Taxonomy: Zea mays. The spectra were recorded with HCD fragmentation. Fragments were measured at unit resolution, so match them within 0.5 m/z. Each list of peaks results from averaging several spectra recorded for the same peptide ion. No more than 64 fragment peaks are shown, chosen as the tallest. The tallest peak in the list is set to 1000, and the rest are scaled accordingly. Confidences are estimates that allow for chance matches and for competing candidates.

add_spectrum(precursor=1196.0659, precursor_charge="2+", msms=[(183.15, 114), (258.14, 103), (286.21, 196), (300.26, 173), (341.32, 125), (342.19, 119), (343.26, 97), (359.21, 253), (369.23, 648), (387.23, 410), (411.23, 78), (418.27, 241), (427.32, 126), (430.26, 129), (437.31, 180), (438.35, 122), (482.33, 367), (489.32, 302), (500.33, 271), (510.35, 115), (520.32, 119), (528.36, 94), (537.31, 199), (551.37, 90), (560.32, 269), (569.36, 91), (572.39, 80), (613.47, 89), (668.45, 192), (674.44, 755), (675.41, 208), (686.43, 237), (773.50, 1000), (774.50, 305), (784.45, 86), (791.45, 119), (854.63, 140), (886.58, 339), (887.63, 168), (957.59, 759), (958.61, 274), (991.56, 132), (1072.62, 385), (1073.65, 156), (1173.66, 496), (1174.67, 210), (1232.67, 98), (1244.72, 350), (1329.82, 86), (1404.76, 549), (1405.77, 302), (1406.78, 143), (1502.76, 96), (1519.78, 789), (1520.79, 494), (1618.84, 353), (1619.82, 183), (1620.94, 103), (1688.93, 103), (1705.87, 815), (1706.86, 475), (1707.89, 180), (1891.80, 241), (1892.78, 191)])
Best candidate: GDITLWSVDC(+57.02)ATDAIVNAANER
Posterior probability: 99%
Chemical formula: C100H159N29O37S
Matched intensity: 80%
Bond coverage: 16 of 21
Interpreted peaks:
- 773.50: y7 or b7
- 1705.87: y16
- 1519.78: y14
- 957.59: y9
- 674.44: y6
- 369.23: b4-18
- 1404.76: y13
- 1173.66: y11
- 1520.79: y14 iso1
- 1706.86: y16 iso1
- 387.23: b4
- 1072.62: y10
- 482.33: b5-18
- 1618.84: y15
- 1244.72: y12
- 886.58: y8
- 1405.77: y13 iso1
- 489.32: y4
- 958.61: y9 iso1
- 500.33: b5
- 560.32: y5
- 359.21: a4
- 418.27: y3
- 1891.80: y17
- 686.43: b6
- 1174.67: y11 iso1
- 675.41: y6 iso1
- 286.21: b3
- 668.45: b6-18
- 1892.78: y17 iso1
- 1619.82: y15 iso1
- 887.63: y8 iso1
- 1073.65: y10 iso1
- 854.63: b8-18
- 1688.93: y16-17
- 258.14: a3
- 1502.76: y14-17